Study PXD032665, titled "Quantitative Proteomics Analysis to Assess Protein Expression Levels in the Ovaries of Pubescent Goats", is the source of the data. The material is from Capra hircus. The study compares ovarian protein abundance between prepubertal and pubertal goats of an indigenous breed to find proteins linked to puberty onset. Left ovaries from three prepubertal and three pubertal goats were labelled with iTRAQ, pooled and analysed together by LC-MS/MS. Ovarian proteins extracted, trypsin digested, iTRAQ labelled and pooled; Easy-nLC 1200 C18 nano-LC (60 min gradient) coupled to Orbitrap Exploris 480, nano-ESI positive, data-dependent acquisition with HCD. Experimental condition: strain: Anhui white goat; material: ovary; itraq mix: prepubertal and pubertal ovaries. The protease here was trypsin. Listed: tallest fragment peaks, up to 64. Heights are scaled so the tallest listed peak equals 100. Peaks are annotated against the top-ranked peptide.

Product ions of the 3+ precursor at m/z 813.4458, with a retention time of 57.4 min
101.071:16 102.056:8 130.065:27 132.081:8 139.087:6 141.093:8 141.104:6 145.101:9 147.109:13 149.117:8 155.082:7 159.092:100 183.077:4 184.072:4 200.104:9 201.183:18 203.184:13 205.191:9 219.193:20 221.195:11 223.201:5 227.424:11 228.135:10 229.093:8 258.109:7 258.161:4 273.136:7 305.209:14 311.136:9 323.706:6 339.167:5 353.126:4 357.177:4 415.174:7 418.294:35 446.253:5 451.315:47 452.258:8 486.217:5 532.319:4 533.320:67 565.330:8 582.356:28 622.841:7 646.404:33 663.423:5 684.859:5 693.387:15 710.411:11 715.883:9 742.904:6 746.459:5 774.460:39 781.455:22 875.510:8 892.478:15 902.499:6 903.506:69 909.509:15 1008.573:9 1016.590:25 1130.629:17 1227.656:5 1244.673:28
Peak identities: y1 451.315 | y2 582.356 | y3 710.411 | y4 781.455 | y5 909.509 | y6 1008.573 | b1 418.294 | b2 533.320 | b3 646.404 | b4 774.460 | b5 903.506 | b6 1016.590 | b7 1130.629 | b8 1244.673 | y2-17 565.330 | y3-17 693.387 | y5-17 892.478 | b8-17 1227.656 | a5 875.510 | internal IN 228.135 | internal NN 229.093 | internal QE 258.109 | internal DLQ 357.177 | internal DLQE 486.217 | immonium Q 101.071 | immonium E 102.056 | immonium W 159.092 | intact tag 305.209
Peptide: [+304.2054]-IDLQEINNWVQAQMK[+304.2054] (99%)
Molecular formula: C94[13C]14H176N28[15N]2O31S
Mass error: -3.8 ppm
Bonds covered: 14 of 14
Order not fixed by the main ion series: none